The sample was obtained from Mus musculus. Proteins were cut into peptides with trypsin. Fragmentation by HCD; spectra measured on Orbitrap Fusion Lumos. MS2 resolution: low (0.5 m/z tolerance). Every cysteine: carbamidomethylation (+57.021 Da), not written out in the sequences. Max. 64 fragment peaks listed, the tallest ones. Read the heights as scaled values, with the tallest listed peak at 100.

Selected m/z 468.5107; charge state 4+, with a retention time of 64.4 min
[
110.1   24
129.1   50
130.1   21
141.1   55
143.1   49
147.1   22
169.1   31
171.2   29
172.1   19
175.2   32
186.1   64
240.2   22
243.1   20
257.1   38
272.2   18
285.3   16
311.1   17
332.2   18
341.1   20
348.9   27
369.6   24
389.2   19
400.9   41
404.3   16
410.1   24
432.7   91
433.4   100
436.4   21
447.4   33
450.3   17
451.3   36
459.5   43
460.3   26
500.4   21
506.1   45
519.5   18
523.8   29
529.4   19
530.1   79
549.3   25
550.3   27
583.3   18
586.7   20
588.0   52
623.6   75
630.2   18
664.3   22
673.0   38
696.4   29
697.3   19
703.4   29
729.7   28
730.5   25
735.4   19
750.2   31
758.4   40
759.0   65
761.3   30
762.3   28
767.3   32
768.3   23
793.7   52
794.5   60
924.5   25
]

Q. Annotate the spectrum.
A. y1 +K at 147.1 | y3 +GK at 332.2 | y5 +NH at 583.3 | y6 +L at 696.4 | y8 +LD at 924.5 | y9²⁺ +I at 519.5 | y10²⁺ +H at 588.0 | y11²⁺ +A at 623.6 | y12²⁺ +V at 673.0 | y14²⁺ +GN at 758.4 | y14³⁺ at 506.1 | b3 +GGA at 186.1 | b4 +V at 285.3 | y1-H2O at 129.1 | y4-H2O at 451.3 | y2-H2O or a4 at 257.1 | imm. H at 110.1

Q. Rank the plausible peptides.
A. GGAVAGNVAHILDLNHGKK
Confidence in the match: 0.99

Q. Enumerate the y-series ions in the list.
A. y1, y3, y5, y6, y8, y9, y10, y11, y12 and y14.